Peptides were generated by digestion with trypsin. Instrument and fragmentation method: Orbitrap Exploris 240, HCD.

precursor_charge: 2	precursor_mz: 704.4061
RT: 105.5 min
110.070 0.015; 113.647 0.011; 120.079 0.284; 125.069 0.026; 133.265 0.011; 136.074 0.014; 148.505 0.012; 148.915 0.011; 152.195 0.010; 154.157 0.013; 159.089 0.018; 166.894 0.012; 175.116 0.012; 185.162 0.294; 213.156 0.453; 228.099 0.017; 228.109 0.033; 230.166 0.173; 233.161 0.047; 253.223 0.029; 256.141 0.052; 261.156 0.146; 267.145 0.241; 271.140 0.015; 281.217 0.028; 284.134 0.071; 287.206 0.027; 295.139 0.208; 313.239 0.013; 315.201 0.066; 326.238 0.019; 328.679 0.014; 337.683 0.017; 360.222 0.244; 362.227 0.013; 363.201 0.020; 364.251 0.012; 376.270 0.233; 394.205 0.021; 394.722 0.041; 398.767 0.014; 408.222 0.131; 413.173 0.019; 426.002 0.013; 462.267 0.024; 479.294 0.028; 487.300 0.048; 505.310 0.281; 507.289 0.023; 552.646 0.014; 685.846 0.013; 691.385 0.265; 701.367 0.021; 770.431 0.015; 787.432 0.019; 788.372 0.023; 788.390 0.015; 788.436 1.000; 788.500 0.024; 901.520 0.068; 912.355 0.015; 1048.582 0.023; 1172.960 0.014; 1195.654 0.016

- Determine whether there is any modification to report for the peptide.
  Reportable modification: yes; a TMT 6/10/11-plex tag on K9.

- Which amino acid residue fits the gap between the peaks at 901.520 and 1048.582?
  The difference is 147.062, which corresponds to phenylalanine (F), residue mass 147.068.

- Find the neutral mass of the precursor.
  Neutral mass = 2 × (m/z − 1.00728) = 1406.798 Da.

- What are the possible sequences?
  VIFFLPWEK(+229.16)
Estimated probability: 0.99

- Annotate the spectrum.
  376.270 = y(1) | 505.310 = y(2) | 691.385 = y(3) | 788.436 = y(4) | 394.722 = y(4)++ | 901.520 = y(5) | 1048.582 = y(6) | 1195.654 = y(7) | 213.156 = b(2) | 360.222 = b(3) | 507.289 = b(4) | 487.300 = y(2)-H2O | 770.431 = y(4)-H2O | 185.162 = a(2) | 479.294 = a(4) | 233.161 = int. IF-CO | 256.141 = int. PW-CO | 261.156 = int. IF | 267.145 = int. FF-CO | 284.134 = int. PW | 295.139 = int. FF | 408.222 = int. IFF | 413.173 = int. PWE | 120.079 = imm. F | 159.089 = imm. W | 230.166 = whole tag

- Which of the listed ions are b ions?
  b2, b3 and b4.

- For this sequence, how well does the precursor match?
  The mass error is -13.4 ppm, as the calculated m/z is 704.4155.